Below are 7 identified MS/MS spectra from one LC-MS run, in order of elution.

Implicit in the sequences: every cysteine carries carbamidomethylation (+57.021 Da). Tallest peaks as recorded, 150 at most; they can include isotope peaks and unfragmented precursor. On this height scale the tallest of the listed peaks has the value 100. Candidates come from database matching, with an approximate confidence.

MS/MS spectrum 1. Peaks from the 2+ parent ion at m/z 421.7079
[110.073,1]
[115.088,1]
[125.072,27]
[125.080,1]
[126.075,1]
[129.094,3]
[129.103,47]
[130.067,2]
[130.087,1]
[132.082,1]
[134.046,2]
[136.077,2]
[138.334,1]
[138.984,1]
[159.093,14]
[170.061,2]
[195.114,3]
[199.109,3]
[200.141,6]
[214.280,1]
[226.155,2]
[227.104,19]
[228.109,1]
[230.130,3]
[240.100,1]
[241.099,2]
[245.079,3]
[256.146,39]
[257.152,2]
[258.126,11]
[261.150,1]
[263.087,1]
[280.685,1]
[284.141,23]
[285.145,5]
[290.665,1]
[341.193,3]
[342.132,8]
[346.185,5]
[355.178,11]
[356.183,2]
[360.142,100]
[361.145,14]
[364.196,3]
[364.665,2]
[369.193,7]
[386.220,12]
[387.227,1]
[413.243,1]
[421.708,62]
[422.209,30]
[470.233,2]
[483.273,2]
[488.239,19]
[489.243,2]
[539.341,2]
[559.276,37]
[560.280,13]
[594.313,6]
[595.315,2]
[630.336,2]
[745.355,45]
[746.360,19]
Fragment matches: y1+ = 134.046, y2+ = 263.087, y3+ = 360.142, y4+ = 488.239, y5+ = 559.276, y6+ = 745.355, b2+ = 284.141, b3+ = 355.178, b4+ = 483.273, b5++ = 290.665, y2-H2O+ = 245.079, y3-H2O+ = 342.132, y6-NH3++ = 364.665, b6-H2O++ = 346.185, a2+ = 256.146, prec++ = 421.708, internal PE-CO = 199.109, internal AK = 200.141, internal KP = 226.155, internal PE = 227.104, internal WA-CO = 230.130, internal WA = 258.126, internal WAK = 386.220, imm. W = 159.093, internal PE M+1 = 228.109, a2+ M+1 = 257.152, b2+ M+1 = 285.145, b3+ M+1 = 356.183, y3+ M+1 = 361.145, internal WAK M+1 = 387.227, prec++ M+1 = 422.209, y4+ M+1 = 489.243, y5+ M+1 = 560.280, y6+ M+1 = 746.360
Possible identities: {"PWAKPED": "confident"}
Precursor mass error: +5.0 ppm; Order taken from the database: none

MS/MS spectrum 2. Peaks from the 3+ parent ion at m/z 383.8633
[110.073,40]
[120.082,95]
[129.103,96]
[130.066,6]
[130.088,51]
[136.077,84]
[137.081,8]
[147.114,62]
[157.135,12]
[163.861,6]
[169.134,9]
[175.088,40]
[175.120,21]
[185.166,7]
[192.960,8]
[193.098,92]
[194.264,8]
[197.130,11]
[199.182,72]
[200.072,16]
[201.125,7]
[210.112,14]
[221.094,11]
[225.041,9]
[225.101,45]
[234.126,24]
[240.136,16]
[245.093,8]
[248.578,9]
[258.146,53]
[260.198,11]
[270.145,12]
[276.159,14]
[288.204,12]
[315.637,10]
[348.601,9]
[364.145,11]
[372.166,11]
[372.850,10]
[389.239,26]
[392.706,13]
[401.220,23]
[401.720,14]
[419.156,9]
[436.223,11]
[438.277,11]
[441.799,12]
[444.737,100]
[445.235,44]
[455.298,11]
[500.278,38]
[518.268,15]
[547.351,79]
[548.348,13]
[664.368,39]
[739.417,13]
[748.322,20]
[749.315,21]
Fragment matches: y1+ = 147.114, y2+ = 276.159, y3+ = 389.239, y5+ = 664.368, y6++ = 401.220, y7++ = 444.737, y8++ = 518.268, y1-H2O+ = 129.103, y1-NH3+ = 130.088, y2-H2O+ = 258.146, y2-NH3++ = 130.066, y4-NH3+ = 500.278, y6-NH3++ = 392.706, y7-NH3++ = 436.223, b2-NH3+ = 245.093, b6-H2O++ = 372.166, a2+ = 234.126, internal SH = 225.101, imm. H = 110.073, imm. F = 120.082, y6++ M+1 = 401.720, y7++ M+1 = 445.235
Possible identities: {"NFSHFQIEK": "confident"}
Precursor mass error: +5.7 ppm; Order taken from the database: F5-Q6

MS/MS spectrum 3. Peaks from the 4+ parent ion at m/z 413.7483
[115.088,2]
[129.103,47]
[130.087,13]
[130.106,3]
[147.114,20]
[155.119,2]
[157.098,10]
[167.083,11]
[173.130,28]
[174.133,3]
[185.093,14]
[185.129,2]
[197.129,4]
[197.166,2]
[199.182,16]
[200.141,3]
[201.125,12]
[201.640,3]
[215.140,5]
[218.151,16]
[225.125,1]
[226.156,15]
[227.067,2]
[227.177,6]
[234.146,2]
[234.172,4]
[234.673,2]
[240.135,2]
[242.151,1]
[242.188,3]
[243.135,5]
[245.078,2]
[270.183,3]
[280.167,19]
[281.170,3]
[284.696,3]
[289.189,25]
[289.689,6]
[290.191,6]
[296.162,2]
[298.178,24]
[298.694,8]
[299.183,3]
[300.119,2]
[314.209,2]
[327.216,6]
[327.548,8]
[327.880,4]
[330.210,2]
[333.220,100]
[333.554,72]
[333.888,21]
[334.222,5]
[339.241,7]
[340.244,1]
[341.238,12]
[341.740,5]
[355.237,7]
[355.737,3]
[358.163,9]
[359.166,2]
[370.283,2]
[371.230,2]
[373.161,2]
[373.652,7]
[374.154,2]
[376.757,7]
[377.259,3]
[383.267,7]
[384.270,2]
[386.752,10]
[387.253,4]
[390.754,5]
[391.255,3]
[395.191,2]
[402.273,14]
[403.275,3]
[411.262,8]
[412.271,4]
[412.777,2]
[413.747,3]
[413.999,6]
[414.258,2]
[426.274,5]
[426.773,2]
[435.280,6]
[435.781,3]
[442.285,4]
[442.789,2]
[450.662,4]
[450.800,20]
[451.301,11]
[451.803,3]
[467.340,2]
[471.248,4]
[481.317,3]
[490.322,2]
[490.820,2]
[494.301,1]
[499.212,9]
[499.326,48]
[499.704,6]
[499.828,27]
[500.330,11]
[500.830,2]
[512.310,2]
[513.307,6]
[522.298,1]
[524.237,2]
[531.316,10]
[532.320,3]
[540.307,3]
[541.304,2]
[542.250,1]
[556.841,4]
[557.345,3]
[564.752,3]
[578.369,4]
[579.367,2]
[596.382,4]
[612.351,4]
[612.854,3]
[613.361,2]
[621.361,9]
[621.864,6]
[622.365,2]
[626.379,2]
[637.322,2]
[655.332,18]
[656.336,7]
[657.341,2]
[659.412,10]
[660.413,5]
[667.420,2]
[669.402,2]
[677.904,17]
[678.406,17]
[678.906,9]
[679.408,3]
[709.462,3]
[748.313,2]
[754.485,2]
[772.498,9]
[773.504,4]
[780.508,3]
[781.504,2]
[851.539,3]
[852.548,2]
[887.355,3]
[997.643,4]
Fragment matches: y1+ = 147.114, y2+ = 218.151, y3+ = 289.189, y4+ = 402.273, y4++ = 201.640, y5+ = 531.316, y6+ = 659.412, y6++ = 330.210, y7+ = 772.498, y7++ = 386.752, y8++ = 450.800, y9+ = 997.643, y9++ = 499.326, y9+++ = 333.220, y10++ = 556.841, y11++ = 621.361, y12++ = 677.904, b2+ = 185.093, b3+ = 298.178, b4+ = 411.262, b5+ = 540.307, b6+ = 655.332, y1-H2O+ = 129.103, y1-NH3+ = 130.087, y2-H2O+ = 200.141, y2-NH3+ = 201.125, y5-H2O+ = 513.307, y7-H2O+ = 754.485, y8-NH3++ = 442.285, y9-H2O++ = 490.322, y11-H2O++ = 612.351, b2-H2O+ = 167.083, b3-H2O+ = 280.167, b5-H2O+ = 522.298, b6-H2O+ = 637.322, a2+ = 157.098, a3+ = 270.183, a4+ = 383.267, a5+ = 512.310, prec++++ = 413.747, internal IA = 185.129, internal LL-CO = 199.182, internal LE-CO = 215.140, internal LE-H2O = 225.125, internal PK = 226.156, internal ED-H2O = 227.067, internal LL = 227.177, internal KI = 242.188, internal LE = 243.135, internal ED = 245.078, internal SLL = 314.209, internal PKI = 339.241, internal LED = 358.163, internal KIK = 370.283, internal IKE = 371.230, internal LLED = 471.248, internal PKIKE = 596.382, internal PKIKEI = 709.462, y1-H2O+ M+1 = 130.106, b3-H2O+ M+1 = 281.170, y3+ M+1 = 290.191, b3+ M+1 = 299.183, y9+++ M+1 = 333.554, y9+++ M+2 = 333.888, y9+++ M+3 = 334.222, internal PKI M+1 = 340.244, internal LED M+1 = 359.166, a4+ M+1 = 384.270, y7++ M+1 = 387.253, y4+ M+1 = 403.275, prec++++ M+1 = 413.999, y8-NH3++ M+1 = 442.789, y8++ M+1 = 451.301, y8++ M+2 = 451.803, y9-H2O++ M+1 = 490.820, y9++ M+1 = 499.828, y9++ M+2 = 500.330, y9++ M+3 = 500.830, y5+ M+1 = 532.320, y10++ M+1 = 557.345, y11-H2O++ M+1 = 612.854, y11-H2O++ M+2 = 613.361, y11++ M+1 = 621.864, y11++ M+2 = 622.365, b6+ M+1 = 656.336, b6+ M+2 = 657.341, y6+ M+1 = 660.413, y12++ M+1 = 678.406, y12++ M+2 = 678.906, y12++ M+3 = 679.408, y7+ M+1 = 773.504
Possible identities: {"PSLLEDPKIKEIAAK": "confident"}
Precursor mass error: +5.1 ppm; Order taken from the database: P1-S2

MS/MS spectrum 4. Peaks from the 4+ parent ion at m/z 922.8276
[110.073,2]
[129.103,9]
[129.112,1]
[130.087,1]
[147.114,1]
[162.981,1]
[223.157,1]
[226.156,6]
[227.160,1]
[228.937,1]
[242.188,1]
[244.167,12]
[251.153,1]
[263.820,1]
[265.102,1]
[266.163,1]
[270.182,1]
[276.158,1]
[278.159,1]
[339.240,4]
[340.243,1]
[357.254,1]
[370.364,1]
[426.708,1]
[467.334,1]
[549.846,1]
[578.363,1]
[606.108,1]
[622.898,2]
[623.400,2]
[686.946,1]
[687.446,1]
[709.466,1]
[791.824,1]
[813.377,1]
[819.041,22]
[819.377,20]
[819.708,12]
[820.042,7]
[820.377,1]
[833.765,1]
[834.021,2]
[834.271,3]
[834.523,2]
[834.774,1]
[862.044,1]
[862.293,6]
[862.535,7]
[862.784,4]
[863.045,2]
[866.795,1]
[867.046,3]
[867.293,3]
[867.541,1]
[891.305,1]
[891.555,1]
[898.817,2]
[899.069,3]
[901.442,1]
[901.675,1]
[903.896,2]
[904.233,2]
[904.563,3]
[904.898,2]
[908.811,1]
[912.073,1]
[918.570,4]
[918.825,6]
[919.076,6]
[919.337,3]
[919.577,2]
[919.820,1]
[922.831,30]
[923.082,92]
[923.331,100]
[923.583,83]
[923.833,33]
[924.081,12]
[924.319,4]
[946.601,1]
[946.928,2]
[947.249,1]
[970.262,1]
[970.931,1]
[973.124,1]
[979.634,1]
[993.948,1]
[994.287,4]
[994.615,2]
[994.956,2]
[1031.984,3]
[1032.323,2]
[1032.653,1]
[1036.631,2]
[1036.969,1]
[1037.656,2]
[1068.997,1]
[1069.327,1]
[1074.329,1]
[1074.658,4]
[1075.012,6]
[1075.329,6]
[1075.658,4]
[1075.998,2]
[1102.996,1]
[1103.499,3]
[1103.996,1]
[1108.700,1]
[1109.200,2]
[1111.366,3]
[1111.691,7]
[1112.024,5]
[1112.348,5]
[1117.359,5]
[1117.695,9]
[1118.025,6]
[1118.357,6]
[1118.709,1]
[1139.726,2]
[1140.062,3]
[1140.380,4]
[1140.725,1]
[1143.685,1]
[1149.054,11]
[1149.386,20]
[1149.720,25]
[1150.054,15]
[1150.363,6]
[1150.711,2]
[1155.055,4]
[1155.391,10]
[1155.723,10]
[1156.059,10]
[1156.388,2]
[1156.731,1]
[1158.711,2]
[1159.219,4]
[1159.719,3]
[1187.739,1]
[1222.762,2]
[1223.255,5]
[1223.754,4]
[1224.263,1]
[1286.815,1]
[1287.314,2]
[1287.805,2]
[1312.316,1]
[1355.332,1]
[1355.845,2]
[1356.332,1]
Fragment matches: y1+ = 147.114, y2+ = 244.167, y3+ = 357.254, y14++ = 867.046, y14+++ = 578.363, y16++ = 973.124, y20++ = 1158.711, y21++ = 1222.762, y22++ = 1286.815, y23++ = 1355.332, y23+++ = 903.896, y24+++ = 946.601, y25+++ = 970.262, y26+++ = 993.948, y28+++ = 1074.658, y29+++ = 1117.359, y30+++ = 1155.055, b2+ = 226.156, b3+ = 339.240, b4+ = 467.334, b6+ = 709.466, b9+ = 979.634, b11++ = 622.898, b12++ = 686.946, b29+++ = 1111.366, b30+++ = 1149.054, y1-H2O+ = 129.103, y1-NH3+ = 130.087, b10-H2O++ = 549.846, b12-NH3+ = 1355.845, prec-NH3++++ = 918.570, prec++++ = 922.831, imm. H = 110.073, b2+ M+1 = 227.160, b3+ M+1 = 340.243, b11++ M+1 = 623.400, b12++ M+1 = 687.446, y14++ M+1 = 867.541, y23+++ M+1 = 904.233, y23+++ M+2 = 904.563, y23+++ M+3 = 904.898, prec-NH3++++ M+1 = 918.825, prec-NH3++++ M+2 = 919.076, prec++++ M+1 = 923.082, prec++++ M+2 = 923.331, prec++++ M+3 = 923.583, b29+++ M+1 = 1111.691, b29+++ M+2 = 1112.024, y29+++ M+1 = 1117.695, y29+++ M+2 = 1118.025, y29+++ M+3 = 1118.357, b30+++ M+1 = 1149.386, b30+++ M+2 = 1149.720, b30+++ M+3 = 1150.054, y30+++ M+1 = 1155.391, y30+++ M+2 = 1155.723, y30+++ M+3 = 1156.059, y20++ M+1 = 1159.219, y20++ M+2 = 1159.719, y21++ M+1 = 1223.255, y21++ M+2 = 1223.754, y21++ M+3 = 1224.263, y22++ M+1 = 1287.314, y22++ M+2 = 1287.805
Possible identities: {"PKIKEIAAKHKKTAAQVLIRFHIQRNVIVIPK": "probable"}
Precursor mass error: +3.9 ppm; Order taken from the database: P1-K2, E5-I6, T13-Q16, V17-L18, I19-V29

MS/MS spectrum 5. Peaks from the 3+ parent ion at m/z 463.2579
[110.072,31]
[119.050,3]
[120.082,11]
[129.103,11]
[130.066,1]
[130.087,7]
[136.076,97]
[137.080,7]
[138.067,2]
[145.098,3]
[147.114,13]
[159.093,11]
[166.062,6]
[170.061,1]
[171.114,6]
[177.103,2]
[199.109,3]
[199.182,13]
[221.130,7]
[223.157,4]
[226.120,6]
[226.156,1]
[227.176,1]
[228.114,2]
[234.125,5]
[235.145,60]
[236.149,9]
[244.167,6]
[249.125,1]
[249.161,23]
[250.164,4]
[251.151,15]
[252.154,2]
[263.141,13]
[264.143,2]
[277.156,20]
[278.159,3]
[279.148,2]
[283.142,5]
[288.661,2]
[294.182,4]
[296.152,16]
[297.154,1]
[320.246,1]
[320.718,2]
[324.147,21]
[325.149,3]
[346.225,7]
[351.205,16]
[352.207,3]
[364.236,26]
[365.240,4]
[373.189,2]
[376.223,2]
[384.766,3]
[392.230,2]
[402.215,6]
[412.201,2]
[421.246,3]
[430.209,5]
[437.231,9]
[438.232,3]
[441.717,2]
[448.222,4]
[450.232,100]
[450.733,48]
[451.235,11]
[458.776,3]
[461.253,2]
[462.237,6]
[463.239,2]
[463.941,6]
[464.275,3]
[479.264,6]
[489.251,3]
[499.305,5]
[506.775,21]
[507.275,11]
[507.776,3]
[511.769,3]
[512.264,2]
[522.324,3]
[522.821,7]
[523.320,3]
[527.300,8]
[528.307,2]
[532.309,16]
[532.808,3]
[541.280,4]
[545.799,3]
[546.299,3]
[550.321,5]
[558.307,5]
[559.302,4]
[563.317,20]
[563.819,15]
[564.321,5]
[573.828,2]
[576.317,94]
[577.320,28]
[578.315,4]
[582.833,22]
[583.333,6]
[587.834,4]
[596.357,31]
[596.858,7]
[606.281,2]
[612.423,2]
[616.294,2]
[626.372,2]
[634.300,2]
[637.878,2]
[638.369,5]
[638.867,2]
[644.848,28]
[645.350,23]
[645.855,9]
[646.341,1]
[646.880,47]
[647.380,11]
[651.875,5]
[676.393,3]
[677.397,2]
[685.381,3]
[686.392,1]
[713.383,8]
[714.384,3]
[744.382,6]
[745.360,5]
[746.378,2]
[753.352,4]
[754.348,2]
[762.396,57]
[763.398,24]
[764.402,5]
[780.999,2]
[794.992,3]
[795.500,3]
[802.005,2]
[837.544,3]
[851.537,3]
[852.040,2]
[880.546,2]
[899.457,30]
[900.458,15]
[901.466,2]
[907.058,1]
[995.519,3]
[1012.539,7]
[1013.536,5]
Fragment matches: y1+ = 147.114, y2+ = 294.182, y3+ = 351.205, y4+ = 479.264, y5+ = 576.317, y5++ = 288.661, y6+ = 762.396, y7+ = 899.457, y7++ = 450.232, y8+ = 1012.539, y8++ = 506.775, y9++ = 563.317, y10++ = 644.848, b2+ = 263.141, b3+ = 376.223, b5+ = 626.372, y1-H2O+ = 129.103, y1-NH3+ = 130.087, y2-NH3+ = 277.156, y4-H2O+ = 461.253, y6-NH3++ = 373.189, y7-NH3++ = 441.717, y8-NH3+ = 995.519, a2+ = 235.145, internal LI-CO = 199.182, internal IH-CO = 223.157, internal PQ = 226.120, internal LI = 227.176, internal IH = 251.151, internal PQG = 283.142, internal HW-CO = 296.152, internal HW = 324.147, internal LIH = 364.236, internal WPQ = 412.201, internal PQGF = 430.209, internal IHW = 437.231, internal YLIH = 527.300, imm. H = 110.072, imm. F = 120.082, imm. Y = 136.076, imm. W = 159.093, imm. Y M+1 = 137.080, a2+ M+1 = 236.149, internal IH M+1 = 252.154, b2+ M+1 = 264.143, y2-NH3+ M+1 = 278.159, internal HW-CO M+1 = 297.154, internal HW M+1 = 325.149, y3+ M+1 = 352.207, internal LIH M+1 = 365.240, internal IHW M+1 = 438.232, y7++ M+1 = 450.733, y7++ M+2 = 451.235, y8++ M+1 = 507.275, y8++ M+2 = 507.776, internal YLIH M+1 = 528.307, y9++ M+1 = 563.819, y9++ M+2 = 564.321, y5+ M+1 = 577.320, y10++ M+1 = 645.350, y10++ M+2 = 645.855, y6+ M+1 = 763.398, y6+ M+2 = 764.402, y7+ M+1 = 900.458, y7+ M+2 = 901.466, y8+ M+1 = 1013.536
Possible identities: {"VYLIHWPQGFK": "confident"}
Precursor mass error: +5.1 ppm; Order taken from the database: none

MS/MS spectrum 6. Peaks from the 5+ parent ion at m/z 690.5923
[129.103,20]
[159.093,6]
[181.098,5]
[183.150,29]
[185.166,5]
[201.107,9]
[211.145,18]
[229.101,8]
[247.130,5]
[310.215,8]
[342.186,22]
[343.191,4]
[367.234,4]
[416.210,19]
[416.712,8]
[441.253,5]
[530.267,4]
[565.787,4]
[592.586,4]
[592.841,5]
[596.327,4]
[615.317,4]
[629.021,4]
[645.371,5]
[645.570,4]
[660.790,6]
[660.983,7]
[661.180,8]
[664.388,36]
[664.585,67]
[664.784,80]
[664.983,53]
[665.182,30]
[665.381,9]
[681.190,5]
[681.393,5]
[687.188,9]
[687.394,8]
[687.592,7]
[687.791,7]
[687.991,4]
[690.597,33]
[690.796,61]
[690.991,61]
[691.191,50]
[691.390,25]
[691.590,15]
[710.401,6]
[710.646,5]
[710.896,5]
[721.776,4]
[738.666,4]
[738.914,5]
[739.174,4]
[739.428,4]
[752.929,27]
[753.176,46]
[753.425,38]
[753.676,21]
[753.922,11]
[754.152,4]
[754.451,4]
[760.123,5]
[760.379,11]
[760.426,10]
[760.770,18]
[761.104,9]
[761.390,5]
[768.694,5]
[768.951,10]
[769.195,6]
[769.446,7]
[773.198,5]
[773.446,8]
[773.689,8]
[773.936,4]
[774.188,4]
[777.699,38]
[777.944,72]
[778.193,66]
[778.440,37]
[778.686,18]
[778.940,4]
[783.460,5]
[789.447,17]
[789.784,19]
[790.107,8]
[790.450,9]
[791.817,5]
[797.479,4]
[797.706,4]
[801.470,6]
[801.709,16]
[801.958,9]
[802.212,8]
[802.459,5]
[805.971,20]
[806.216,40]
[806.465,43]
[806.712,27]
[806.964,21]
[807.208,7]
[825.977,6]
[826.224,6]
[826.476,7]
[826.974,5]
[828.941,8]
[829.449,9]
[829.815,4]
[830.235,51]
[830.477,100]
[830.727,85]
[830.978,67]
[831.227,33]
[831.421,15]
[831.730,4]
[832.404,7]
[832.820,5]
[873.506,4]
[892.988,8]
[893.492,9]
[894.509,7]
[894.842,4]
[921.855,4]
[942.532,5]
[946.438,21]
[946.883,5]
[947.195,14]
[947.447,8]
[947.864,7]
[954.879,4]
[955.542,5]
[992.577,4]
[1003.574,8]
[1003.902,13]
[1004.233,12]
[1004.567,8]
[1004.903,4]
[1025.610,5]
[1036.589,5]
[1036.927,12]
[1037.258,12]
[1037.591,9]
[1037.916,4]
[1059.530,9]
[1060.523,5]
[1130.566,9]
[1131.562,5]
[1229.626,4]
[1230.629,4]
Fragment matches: y2+ = 247.130, y6+ = 760.379, y7+ = 831.421, y7++ = 416.210, y8+ = 946.438, y9+ = 1059.530, y9++ = 530.267, y10+ = 1130.566, y10++ = 565.787, y11+ = 1229.626, y11++ = 615.317, y15++ = 828.941, y16++ = 892.988, y17++ = 942.532, y21+++ = 760.426, y22+++ = 789.447, y28+++ = 1003.574, y29+++ = 1036.589, y31^5 = 664.388, b2+ = 229.101, b3+ = 342.186, b4+ = 441.253, b15++ = 783.460, b23+++ = 797.479, b25+++ = 873.506, b14-H2O++ = 710.401, a2+ = 201.107, prec-NH3^5 = 687.188, imm. W = 159.093, b3+ M+1 = 343.191, y7++ M+1 = 416.712, y31^5 M+1 = 664.585, y31^5 M+2 = 664.784, y31^5 M+3 = 664.983, prec-NH3^5 M+1 = 687.394, prec-NH3^5 M+2 = 687.592, prec-NH3^5 M+3 = 687.791, y22+++ M+1 = 789.784, y15++ M+1 = 829.449, y16++ M+1 = 893.492, y8+ M+1 = 947.447, y28+++ M+1 = 1003.902, y28+++ M+2 = 1004.233, y28+++ M+3 = 1004.567, y29+++ M+1 = 1036.927, y29+++ M+2 = 1037.258, y29+++ M+3 = 1037.591, y10+ M+1 = 1131.562, y11+ M+1 = 1230.629
Possible identities: {"MPIVGLGTWKSPLGKVKEAVKVAIDAGYRHID": "probable"}
Precursor mass error: +5.4 ppm; Order taken from the database: G5-K10, P12-K15, E18-K21, G27-H30, I31-D32

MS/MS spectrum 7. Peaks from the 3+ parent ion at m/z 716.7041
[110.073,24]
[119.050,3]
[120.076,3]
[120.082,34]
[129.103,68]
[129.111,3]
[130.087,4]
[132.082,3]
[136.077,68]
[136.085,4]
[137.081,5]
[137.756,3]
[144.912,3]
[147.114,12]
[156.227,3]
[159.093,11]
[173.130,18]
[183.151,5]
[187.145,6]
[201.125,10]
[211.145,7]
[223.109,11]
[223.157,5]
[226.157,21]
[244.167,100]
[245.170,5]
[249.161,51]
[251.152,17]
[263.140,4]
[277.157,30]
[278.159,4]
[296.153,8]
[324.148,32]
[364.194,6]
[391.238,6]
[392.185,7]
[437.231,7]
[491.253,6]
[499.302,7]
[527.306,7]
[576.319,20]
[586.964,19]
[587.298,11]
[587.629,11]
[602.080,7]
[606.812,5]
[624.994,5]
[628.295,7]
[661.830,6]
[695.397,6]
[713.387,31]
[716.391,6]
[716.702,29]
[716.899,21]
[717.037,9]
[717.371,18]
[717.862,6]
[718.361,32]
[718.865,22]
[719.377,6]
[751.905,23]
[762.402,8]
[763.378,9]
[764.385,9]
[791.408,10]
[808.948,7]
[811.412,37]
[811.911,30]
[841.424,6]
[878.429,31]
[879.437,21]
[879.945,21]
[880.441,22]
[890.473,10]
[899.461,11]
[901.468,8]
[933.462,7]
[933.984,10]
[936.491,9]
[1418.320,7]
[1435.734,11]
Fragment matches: y1+ = 147.114, y2+ = 244.167, y3+ = 391.238, y7+ = 791.408, y8+ = 878.429, y13+ = 1435.734, y13++ = 718.361, y14++ = 811.412, y15+++ = 586.964, y16++ = 936.491, b2+ = 277.157, b4+ = 527.306, b5+ = 713.387, y1-H2O+ = 129.103, y1-NH3+ = 130.087, y2-H2O+ = 226.157, a2+ = 249.161, internal IH-CO = 223.157, internal IH = 251.152, internal HW-CO = 296.153, internal HW = 324.148, internal IHW = 437.231, imm. H = 110.073, imm. F = 120.082, imm. Y = 136.077, imm. W = 159.093, imm. Y M+1 = 137.081, y2+ M+1 = 245.170, b2+ M+1 = 278.159, y15+++ M+1 = 587.298, y15+++ M+2 = 587.629, y13++ M+1 = 718.865, y14++ M+1 = 811.911, y8+ M+1 = 879.437, y8+ M+2 = 880.441
Possible identities: {"YLIHWPQGFKSGDDLFPK": "probable"}
Precursor mass error: +3.0 ppm; Order taken from the database: Y1-L2, P6-K10, G12-L15

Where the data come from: Biological source: Homo sapiens. The fragmentation method was HCD.